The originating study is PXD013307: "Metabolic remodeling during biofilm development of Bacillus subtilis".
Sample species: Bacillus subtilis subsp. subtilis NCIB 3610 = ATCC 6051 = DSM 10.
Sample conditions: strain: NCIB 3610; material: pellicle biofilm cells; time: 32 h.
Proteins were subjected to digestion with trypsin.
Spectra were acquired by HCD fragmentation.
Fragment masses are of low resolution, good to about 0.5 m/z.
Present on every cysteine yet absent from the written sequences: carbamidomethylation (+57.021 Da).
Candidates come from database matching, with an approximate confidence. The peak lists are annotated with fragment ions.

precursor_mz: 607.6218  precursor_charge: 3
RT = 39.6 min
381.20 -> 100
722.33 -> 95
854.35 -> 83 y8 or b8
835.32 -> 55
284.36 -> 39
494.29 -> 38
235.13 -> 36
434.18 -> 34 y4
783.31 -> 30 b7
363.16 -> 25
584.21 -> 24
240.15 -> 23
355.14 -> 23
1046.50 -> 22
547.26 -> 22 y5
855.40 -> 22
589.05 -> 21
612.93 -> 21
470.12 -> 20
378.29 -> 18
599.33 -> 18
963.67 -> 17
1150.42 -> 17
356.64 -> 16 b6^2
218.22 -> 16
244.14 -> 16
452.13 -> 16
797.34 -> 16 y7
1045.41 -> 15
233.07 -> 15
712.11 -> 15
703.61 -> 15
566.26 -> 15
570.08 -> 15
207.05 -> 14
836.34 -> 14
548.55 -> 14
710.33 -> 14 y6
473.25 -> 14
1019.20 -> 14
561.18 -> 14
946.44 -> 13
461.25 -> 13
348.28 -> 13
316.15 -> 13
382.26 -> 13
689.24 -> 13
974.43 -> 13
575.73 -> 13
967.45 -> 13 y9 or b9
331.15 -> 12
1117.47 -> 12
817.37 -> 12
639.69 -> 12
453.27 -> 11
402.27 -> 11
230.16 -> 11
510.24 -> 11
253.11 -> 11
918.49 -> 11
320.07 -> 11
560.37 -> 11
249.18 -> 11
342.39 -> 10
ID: EDHACVAALGSYLSAEK [99%]
Mass error: +1.4 ppm | Intensity explained: 17% | Backbone bonds with an ion: 6 of 16 | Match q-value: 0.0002 | Source protein: Putative sugar kinase YoaC (yoaC, O34861) | Protein positions: 328-344 | Organism: Bacillus subtilis | Residues the ladder does not order: E1-V6, A8-G10, S14-K17